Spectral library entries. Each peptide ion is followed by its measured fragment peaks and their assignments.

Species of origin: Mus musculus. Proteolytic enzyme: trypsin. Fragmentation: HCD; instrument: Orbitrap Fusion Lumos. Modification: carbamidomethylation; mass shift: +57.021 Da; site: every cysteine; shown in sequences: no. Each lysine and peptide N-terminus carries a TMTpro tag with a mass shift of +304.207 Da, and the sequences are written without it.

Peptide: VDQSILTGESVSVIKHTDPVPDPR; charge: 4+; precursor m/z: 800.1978
110.071 2 imm H
140.082 1
158.092 1 y1-NH3
169.134 1 int. PV-CO
175.119 13 y1
178.257 4
178.267 1
197.129 2 int. PV
215.139 1 int. LT
230.171 3
232.178 1
254.163 2 y2-H2O
255.145 4 y2-NH3
272.172 100 y2
288.120 1 int. TGE
304.162 14
305.215 4 cleaved tag
322.241 3
324.188 1
357.141 1
358.699 5
367.705 2
388.288 3
404.284 4 b1
409.208 1 int. DPVP
415.241 5
424.248 2
451.321 4
461.305 1
480.790 2
494.284 1
494.783 4
519.310 6 b2
531.313 3
537.331 2
550.820 3
551.326 5
647.370 6 b3
656.865 1
657.368 4
679.432 1
680.374 11 y6
683.891 1
690.345 1
706.408 1 a4
716.392 12 b4-H2O
732.494 2 int. SVIK
733.404 1 y10^2
734.402 19 b4
749.401 1
749.905 5
762.342 2
786.443 2 int. KHTD
790.452 1
803.424 2
819.492 2 a5
829.475 4 b5-H2O
834.469 1
840.136 2 b18^3
840.474 5 b18^3 isotope
847.486 15 b5
855.984 2
883.505 2
896.520 1
897.497 1
899.528 2
899.847 1
905.847 3
960.570 6 b6
970.537 2
976.205 1 b22^3
976.542 8
984.526 2
1033.508 1 y9
1041.068 1
1049.074 2
1061.614 1 b7
1062.619 1 b7 isotope
1069.579 2
1083.138 2 b15^2
1085.633 2
1087.573 4
1101.640 1
1120.109 3
1120.587 3
1122.087 4
1123.093 6
1180.145 1
1194.644 2
1272.732 1
1299.652 5
1307.726 2
1308.732 2
1335.709 1
1384.744 3
1457.795 1
1494.833 1
1559.841 1
1968.047 1
Assignment confidence: 99%

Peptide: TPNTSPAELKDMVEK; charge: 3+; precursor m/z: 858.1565
102.082 3
110.071 6
117.528 3
118.620 4
124.087 7
136.076 6
149.066 5
149.084 5
149.091 4
149.101 4
149.110 5
149.119 7
149.127 14
149.137 20
149.147 47
149.157 30
149.166 19
149.175 13
149.184 7
149.194 4
149.201 6
149.246 4
158.964 6
174.727 5
175.119 7
178.256 24
178.266 22
183.150 5
189.723 5
189.991 4
202.965 5
210.025 8
211.620 4
228.133 5
230.170 44
232.177 5
233.181 7
251.473 5
283.586 5
305.215 32 cleaved tag
323.224 7
348.256 6
348.676 5
362.236 16
362.276 6
378.266 12 a1
388.288 17
405.262 7
406.262 100 b1
451.321 48 y1
508.782 11
550.391 6
551.830 6
565.324 6
580.363 26 y2
617.360 9 b3
679.434 8 y3
718.404 11 b4
735.953 8 y7^2
761.114 6
787.426 7 b5-H2O
805.439 29 b5
808.463 7
810.473 27 y4
824.487 13 b10^2
843.453 6
848.982 9
852.147 7 precursor-H2O^3
881.997 18 b11^2
884.509 18 y10^2
907.485 7 y5-H2O
925.501 16 y5
947.516 10 b12^2
978.553 7 y12^2
997.041 12 b13^2
1084.102 32 y14^2
1102.564 10 b8
1172.149 7
1197.655 9 b9-H2O
1199.159 15
1200.670 7
1206.659 23
1610.877 7
Assignment confidence: 99%

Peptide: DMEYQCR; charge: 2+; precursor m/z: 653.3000
102.083 5
106.402 5
107.107 5
110.071 6
136.076 8 imm Y
145.986 6
149.045 20
158.092 14 y1-NH3
160.042 7
167.055 34
172.172 7
175.119 31 y1
178.053 16
178.259 100
179.093 7
210.025 23
210.902 8
221.085 10
224.666 8
225.043 11
230.170 24
239.095 28
253.955 8
275.647 8
285.010 16
299.061 21
305.215 22 cleaved tag
318.123 15 y2-NH3
323.225 30
334.193 7
335.151 12 y2
341.018 9
344.977 16
347.723 8
355.069 16
359.029 53
361.027 48
420.242 19 b1
422.686 18
435.261 9
451.909 9
452.722 12
459.289 11
460.952 19
548.372 14
551.282 9 b2
609.243 9 y4-NH3
621.305 13
621.375 19
626.272 29 y4
635.260 83
635.374 32
645.907 9
669.157 8
680.324 33 b3
843.388 21 b4
886.354 98 y6
1128.423 10
1130.437 9
1131.443 15
1131.725 8
1133.448 16
1145.452 34
1147.464 34
1148.465 67
1149.469 92
Assignment confidence: 99%